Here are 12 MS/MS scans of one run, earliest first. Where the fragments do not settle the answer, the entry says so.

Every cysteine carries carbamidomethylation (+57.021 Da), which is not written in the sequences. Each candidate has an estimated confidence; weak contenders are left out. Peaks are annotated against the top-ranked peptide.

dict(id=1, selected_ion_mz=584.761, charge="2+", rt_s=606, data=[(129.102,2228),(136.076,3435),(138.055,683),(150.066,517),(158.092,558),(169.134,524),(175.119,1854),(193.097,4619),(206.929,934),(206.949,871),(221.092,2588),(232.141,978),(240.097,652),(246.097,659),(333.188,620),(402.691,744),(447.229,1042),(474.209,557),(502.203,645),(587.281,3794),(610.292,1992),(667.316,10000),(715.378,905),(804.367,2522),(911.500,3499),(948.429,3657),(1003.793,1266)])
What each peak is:
Y immonium: 136.076
y1-NH3: 158.092
y1: 175.119
a2: 193.097
b2: 221.092
y2: 232.141
y3: 333.188
y7++: 402.691
y4: 447.229
a5: 474.209
b5: 502.203
y5: 610.292
y6: 667.316
y7: 804.367
y9: 948.429
Ranked matches:
1. GYGSHGYNTGR	99%
Chemical formula: C49H69N17O17
Calculated monoisotopic mass: 1167.5057 Da

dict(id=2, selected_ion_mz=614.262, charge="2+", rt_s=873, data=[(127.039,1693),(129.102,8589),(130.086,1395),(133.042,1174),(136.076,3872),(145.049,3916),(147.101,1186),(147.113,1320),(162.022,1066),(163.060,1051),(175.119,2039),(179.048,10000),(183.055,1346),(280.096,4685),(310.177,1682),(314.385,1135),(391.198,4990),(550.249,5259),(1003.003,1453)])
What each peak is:
C(cam) immonium: 133.042
y1: 179.048
y2: 280.096
b3: 391.198
Ranked matches:
1. KFDPM(+15.99)GQQTC	65%
2. KFDP(+15.99)MGQQTC	20%

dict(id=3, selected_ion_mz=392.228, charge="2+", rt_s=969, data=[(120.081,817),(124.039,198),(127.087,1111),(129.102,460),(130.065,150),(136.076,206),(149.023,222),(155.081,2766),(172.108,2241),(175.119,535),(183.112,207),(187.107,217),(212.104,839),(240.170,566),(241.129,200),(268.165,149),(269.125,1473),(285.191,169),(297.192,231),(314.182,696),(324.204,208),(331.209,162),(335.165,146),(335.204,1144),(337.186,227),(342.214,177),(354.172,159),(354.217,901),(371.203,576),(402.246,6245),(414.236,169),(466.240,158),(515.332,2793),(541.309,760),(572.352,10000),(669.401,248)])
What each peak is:
a2: 127.087
b2: 155.081
y1: 175.119
b3: 212.104
int(PGL): 268.165
y3-NH3: 314.182
y3: 331.209
y4: 402.246
y6: 572.352
Ranked matches:
1. GPGLGAGVR	55%
2. GPGGLAGVR	35%

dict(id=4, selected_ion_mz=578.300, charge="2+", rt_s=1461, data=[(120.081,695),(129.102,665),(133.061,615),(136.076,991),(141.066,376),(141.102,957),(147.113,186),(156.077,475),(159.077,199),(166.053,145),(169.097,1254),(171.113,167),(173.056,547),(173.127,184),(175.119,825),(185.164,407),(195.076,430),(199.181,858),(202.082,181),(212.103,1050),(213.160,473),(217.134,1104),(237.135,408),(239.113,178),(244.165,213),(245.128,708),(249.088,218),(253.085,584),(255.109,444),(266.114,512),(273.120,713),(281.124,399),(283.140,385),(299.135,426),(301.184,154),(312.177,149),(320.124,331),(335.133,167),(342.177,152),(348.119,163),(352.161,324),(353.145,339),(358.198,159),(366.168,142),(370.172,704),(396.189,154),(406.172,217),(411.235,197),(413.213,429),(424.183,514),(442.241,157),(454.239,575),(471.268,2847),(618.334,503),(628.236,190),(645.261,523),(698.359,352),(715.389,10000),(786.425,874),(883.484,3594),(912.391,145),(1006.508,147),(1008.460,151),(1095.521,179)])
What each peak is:
F immonium: 120.081
b2-H2O: 141.066
int(PA-CO): 141.102
b2: 159.077
int(PA): 169.097
y1: 175.119
int(SN): 202.082
int(NP): 212.103
a3: 245.128
b3-H2O: 255.109
b3: 273.120
int(SNP-H2O): 281.124
int(NPA): 283.140
int(SNP): 299.135
a4: 342.177
b4-H2O: 352.161
b4-NH3: 353.145
y7++: 358.198
b4: 370.172
b5-NH3: 424.183
y9++: 442.241
y5-NH3: 454.239
y5: 471.268
y6: 618.334
y7-NH3: 698.359
y7: 715.389
y8: 786.425
y9: 883.484
Ranked matches:
1. ASNPAPFPAGAR	99%
Chemical formula: C51H78N16O15
Calculated monoisotopic mass: 1154.5833 Da

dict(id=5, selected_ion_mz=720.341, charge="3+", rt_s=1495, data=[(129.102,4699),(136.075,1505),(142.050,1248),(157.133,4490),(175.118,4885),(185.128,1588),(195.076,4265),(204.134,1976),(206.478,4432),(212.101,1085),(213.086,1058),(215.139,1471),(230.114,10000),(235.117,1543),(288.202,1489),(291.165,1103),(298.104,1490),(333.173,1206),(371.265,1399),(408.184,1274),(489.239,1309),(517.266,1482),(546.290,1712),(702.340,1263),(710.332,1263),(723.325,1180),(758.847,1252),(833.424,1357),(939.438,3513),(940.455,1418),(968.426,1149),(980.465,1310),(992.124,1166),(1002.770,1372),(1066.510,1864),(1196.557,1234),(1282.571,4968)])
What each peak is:
Y immonium: 136.075
y1: 175.118
b2-H2O: 212.101
b2-NH3: 213.086
b2: 230.114
y4: 517.266
y12++: 710.332
b7-NH3: 723.325
y13++: 758.847
y9: 1066.510
y11: 1282.571
Ranked matches:
1. TQVAENPHSEYGLTDNVER	90%
Chemical formula: C90H139N27O35
Calculated monoisotopic mass: 2157.9927 Da

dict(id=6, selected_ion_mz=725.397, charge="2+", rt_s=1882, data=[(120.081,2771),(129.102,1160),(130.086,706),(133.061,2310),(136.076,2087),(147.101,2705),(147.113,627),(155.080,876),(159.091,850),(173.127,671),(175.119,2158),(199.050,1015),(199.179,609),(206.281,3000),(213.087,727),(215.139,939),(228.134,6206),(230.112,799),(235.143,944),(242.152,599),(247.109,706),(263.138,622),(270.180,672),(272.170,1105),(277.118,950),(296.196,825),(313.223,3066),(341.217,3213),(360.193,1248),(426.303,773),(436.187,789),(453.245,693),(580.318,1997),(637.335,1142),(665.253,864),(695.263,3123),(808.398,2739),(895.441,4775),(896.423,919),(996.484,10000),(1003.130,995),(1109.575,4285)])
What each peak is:
int(GP): 155.080
y1: 175.119
int(LT): 215.139
b3: 228.134
int(GVL): 270.180
y2: 272.170
a4: 313.223
b4: 341.217
y5: 580.318
y6: 637.335
y8: 808.398
y9: 895.441
y10: 996.484
y11: 1109.575
Ranked matches:
1. AGVLLTSGNGPPNPR	99%
Chemical formula: C62H104N20O20
Calculated monoisotopic mass: 1448.7736 Da

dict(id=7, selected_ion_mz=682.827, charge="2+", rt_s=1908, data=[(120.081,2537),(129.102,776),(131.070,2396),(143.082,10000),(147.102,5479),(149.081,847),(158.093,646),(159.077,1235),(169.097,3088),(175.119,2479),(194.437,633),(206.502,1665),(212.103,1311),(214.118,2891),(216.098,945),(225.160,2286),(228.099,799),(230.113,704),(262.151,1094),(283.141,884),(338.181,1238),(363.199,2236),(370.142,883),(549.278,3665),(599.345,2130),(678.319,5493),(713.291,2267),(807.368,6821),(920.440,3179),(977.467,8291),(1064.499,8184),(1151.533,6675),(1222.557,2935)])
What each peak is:
b2: 143.082
y1-NH3: 158.093
int(AS): 159.077
y1: 175.119
int(AAS-H2O): 212.103
b3: 214.118
int(AAS): 230.113
y2: 262.151
b4-H2O: 283.141
y3: 363.199
y4: 549.278
y5: 678.319
y6: 807.368
y7: 920.440
y8: 977.467
y9: 1064.499
y10: 1151.533
Ranked matches:
1. AAASSGLEEWTSR	99%
Chemical formula: C57H89N17O22
Calculated monoisotopic mass: 1363.6368 Da

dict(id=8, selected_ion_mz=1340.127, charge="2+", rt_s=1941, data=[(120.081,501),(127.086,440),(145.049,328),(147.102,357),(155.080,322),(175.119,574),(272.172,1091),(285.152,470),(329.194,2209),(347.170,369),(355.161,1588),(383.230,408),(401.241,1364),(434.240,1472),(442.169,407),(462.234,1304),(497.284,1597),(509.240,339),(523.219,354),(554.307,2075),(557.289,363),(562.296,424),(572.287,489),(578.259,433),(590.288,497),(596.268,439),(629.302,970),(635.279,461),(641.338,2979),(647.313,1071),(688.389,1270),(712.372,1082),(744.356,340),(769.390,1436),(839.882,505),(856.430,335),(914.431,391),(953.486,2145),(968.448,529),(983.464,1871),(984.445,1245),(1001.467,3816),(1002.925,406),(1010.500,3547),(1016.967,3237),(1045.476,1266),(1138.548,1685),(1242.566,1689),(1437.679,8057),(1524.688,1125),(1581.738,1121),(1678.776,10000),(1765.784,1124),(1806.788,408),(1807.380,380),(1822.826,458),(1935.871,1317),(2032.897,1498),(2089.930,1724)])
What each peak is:
F immonium: 120.081
int(GP-CO): 127.086
int(GP): 155.080
y1: 175.119
y2: 272.172
y3: 329.194
a5: 434.240
b5: 462.234
y5: 497.284
y6: 554.307
a6: 562.296
b6-H2O: 572.287
b6: 590.288
b7-H2O: 629.302
y7: 641.338
b7: 647.313
y8: 712.372
b8: 744.356
y9: 769.390
y10: 856.430
y11: 953.486
y22++: 968.448
y12: 1010.500
y23++: 1016.967
y24++: 1045.476
y13: 1138.548
b17-NH3: 1524.688
b20-NH3: 1806.788
y22: 1935.871
y24: 2089.930
Ranked matches:
1. GFSGLQGPPGPPGSPGEQGPSGASGPAGPR, carrying a sodium ion in place of a proton (+21.982 Da) at an undetermined site	90%

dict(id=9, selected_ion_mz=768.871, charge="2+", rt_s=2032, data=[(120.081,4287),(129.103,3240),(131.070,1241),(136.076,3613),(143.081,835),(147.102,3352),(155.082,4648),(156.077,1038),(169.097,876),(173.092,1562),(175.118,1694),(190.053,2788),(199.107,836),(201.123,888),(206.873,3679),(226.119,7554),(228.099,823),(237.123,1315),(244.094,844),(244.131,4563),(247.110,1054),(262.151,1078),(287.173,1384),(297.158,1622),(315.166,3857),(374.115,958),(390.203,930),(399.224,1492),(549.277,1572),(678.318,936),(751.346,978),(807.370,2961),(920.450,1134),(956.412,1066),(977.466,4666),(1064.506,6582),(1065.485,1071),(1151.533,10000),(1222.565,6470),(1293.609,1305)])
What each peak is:
int(AA): 143.081
b2-H2O: 155.082
b2: 173.092
y1: 175.118
b3-H2O: 226.119
b3: 244.131
y2: 262.151
a4: 287.173
b4-H2O: 297.158
b4: 315.166
y4: 549.277
y5: 678.318
y6: 807.370
y7: 920.450
y8: 977.466
y9: 1064.506
y10: 1151.533
y11: 1222.565
y12: 1293.609
Ranked matches:
1. ATAAASSGLEEWTSR	99%
Chemical formula: C64H101N19O25
Calculated monoisotopic mass: 1535.7216 Da

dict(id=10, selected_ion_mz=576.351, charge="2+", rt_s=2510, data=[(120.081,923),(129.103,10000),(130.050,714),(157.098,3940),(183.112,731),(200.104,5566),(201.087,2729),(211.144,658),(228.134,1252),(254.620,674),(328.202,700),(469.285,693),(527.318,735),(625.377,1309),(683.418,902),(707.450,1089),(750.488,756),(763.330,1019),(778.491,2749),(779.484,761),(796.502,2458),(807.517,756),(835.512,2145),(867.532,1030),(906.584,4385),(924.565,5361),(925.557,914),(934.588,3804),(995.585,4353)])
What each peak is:
a2: 129.103
b2: 157.098
y2-H2O: 200.104
y2-NH3: 201.087
int(PL): 211.144
b3: 228.134
b6: 469.285
y5: 527.318
b7: 625.377
y6: 683.418
y7-NH3: 779.484
y7: 796.502
a9: 807.517
b9: 835.512
y8: 867.532
a10: 906.584
y9: 924.565
b10: 934.588
y10: 995.585
Ranked matches:
1. GVAGALRPLVQA	99%
Chemical formula: C51H90N16O14
Calculated monoisotopic mass: 1150.6822 Da

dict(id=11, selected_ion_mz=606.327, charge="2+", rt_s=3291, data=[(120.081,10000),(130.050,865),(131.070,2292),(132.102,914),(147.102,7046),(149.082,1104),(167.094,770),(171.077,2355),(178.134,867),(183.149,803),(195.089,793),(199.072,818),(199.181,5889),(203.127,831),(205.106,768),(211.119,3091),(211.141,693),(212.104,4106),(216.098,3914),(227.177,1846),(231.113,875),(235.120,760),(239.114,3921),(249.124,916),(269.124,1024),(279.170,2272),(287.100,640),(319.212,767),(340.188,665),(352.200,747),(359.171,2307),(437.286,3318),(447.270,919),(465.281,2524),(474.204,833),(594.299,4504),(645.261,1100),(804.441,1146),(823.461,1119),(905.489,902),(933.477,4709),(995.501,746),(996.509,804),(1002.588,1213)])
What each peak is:
F immonium: 120.081
y1: 132.102
b2-NH3: 269.124
y2: 279.170
int(PIE): 340.188
b5: 594.299
b7: 804.441
a8: 905.489
b8: 933.477
Ranked matches:
1. ERPPNPIEFL	65%

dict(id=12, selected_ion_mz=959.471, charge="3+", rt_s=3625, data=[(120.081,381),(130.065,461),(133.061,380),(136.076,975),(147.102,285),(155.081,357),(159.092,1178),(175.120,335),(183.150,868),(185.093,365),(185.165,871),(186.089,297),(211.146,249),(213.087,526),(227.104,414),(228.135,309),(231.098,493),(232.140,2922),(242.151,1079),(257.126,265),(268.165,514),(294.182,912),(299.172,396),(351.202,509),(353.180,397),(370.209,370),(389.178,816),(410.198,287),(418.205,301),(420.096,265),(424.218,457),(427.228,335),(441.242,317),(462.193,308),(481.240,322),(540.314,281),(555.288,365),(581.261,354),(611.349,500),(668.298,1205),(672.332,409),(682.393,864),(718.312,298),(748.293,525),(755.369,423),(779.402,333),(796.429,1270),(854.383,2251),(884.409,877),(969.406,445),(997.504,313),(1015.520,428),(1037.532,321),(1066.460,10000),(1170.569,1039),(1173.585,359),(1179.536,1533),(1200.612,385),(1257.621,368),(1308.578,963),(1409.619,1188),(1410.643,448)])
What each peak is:
Y immonium: 136.076
int(GP): 155.081
W immonium: 159.092
y1: 175.120
int(PL-CO): 183.150
int(PS): 185.093
int(QG): 186.089
int(PL): 211.146
int(PD): 213.087
int(TE): 231.098
y2: 232.140
b2: 242.151
int(QQ): 257.126
int(GPL): 268.165
int(QGL): 299.172
b3-NH3: 353.180
b3: 370.209
b4-NH3: 410.198
y4: 418.205
b4: 427.228
b5: 540.314
y5: 581.261
b6: 611.349
y6: 668.298
b7: 682.393
b8-NH3: 779.402
b8: 796.429
y7: 854.383
y8: 969.406
b11: 1037.532
y9: 1066.460
y10: 1179.536
b12: 1200.612
b13: 1257.621
y11: 1308.578
y12: 1409.619
Ranked matches:
1. LQQGLAANPSGYGPLTELPDWSYADGR	99%
Chemical formula: C128H190N34O42
Calculated monoisotopic mass: 2875.3777 Da

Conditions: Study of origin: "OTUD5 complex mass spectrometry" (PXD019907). The material is from Homo sapiens. Sample details: strain: Hep3B; material: nuclear extract; genotype: stable Flag-OTUD5 overexpression; treatment: bait: Flag-OTUD5; medium: DMEM with 10% FBS; extract: anti-Flag M2 immunoprecipitation. Proteins were cut into peptides with trypsin. Setup: Q Exactive HF, HCD.